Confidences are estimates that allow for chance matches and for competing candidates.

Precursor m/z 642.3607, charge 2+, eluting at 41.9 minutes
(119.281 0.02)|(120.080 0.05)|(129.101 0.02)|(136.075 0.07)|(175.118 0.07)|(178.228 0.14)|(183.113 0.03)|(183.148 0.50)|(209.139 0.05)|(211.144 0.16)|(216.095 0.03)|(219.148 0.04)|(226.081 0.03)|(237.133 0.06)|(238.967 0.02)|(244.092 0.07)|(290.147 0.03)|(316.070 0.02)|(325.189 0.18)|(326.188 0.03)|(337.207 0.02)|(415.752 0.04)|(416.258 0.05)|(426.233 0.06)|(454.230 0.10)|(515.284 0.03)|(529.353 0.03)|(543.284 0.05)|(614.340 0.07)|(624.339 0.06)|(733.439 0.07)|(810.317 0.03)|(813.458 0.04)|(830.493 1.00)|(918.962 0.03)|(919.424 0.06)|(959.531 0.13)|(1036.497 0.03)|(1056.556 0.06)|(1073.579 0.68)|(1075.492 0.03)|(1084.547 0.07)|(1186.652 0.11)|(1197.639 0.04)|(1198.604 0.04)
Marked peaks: y1 +R (175.118), y3 +LQ (416.258), y4 +L (529.353), y6 +GF (733.439), y7 +P (830.493), y7 2+ (415.752), y8 +E (959.531), y9 +N (1073.579), y10 +I (1186.652), b2 +PI (211.144), b3 +N (325.189), b4 +E (454.230), y7-NH3 (813.458), y9-NH3 (1056.556), a2 (183.148), a4 (426.233), internal NE-H2O (226.081), internal NE (244.092), Imm-F (120.080)
ID: PINEPGFLLQR
Probability: 0.99
Alternatives: n/a
Mods: none
Formula: C59H94N16O16
Monoisotopic mass: 1282.7034 Da
Mass error: +2.7 ppm
Share of listed intensity explained: 75%
Backbone bonds with an ion: 8 of 10
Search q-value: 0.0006
Order taken from the database: G6-F7, L9-Q10

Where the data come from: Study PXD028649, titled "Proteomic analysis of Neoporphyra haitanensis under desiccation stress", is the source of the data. The sample derives from Pyropia haitanensis. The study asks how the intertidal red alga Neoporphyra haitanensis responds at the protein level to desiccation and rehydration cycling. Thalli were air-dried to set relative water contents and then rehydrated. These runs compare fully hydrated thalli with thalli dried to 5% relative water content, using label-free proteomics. Conditions of this sample: material: thalli; treatment: hydrated (control). Digestion enzyme: trypsin. For these measurements the instrument was Orbitrap Fusion Lumos and fragmentation was done by HCD.